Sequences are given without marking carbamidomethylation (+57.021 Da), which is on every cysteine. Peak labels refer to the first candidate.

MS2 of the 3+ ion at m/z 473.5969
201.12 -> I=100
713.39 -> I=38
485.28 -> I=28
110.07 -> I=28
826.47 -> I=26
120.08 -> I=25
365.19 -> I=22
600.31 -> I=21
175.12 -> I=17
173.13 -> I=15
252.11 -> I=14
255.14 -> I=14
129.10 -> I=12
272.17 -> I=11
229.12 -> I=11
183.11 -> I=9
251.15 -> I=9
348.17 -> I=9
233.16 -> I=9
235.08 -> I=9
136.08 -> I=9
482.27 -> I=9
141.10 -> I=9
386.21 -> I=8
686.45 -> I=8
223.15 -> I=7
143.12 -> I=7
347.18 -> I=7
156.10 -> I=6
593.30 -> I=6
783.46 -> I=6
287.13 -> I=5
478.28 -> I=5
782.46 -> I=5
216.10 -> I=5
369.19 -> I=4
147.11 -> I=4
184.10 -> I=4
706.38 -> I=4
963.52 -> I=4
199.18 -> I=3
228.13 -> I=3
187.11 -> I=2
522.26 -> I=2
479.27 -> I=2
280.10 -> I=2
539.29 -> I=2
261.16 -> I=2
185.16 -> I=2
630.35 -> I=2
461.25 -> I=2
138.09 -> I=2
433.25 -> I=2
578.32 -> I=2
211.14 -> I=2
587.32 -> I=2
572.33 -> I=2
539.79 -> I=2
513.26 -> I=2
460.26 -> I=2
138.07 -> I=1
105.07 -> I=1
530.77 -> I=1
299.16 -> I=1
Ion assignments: 110.07 is imm H, 175.12 is y1, 201.12 is a2, 223.15 is internal HL-CO, 228.13 is internal LN, 229.12 is b2, 251.15 is internal HL, 252.11 is internal NH, 255.14 is y2-NH3, 272.17 is y2, 365.19 is internal LNH, 369.19 is y3-NH3, 386.21 is y3, 478.28 is internal LLNH, 482.27 is y8²⁺, 485.28 is y4, 530.77 is y9-NH3²⁺, 539.29 is y9²⁺, 587.32 is y10-NH3²⁺, 593.30 is b5, 600.31 is y5, 706.38 is b6, 713.39 is y6, 826.47 is y7
Shortlist:
1. DLLNHLLDVNPR [99%]
Calculated monoisotopic mass: 1417.7678 Da | Share of listed intensity explained: 66% | Source protein: Protein kinase domain-containing protein (PHATRDRAFT_10893, B7FUX3) | Order not fixed by the main ion series: D1-L2

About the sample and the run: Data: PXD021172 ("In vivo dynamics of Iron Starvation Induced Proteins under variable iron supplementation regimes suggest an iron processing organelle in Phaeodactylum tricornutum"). Taxon: Phaeodactylum tricornutum. The sample: material: cells. The proteins underwent trypsin digestion. Acquisition was done on Q Exactive Plus.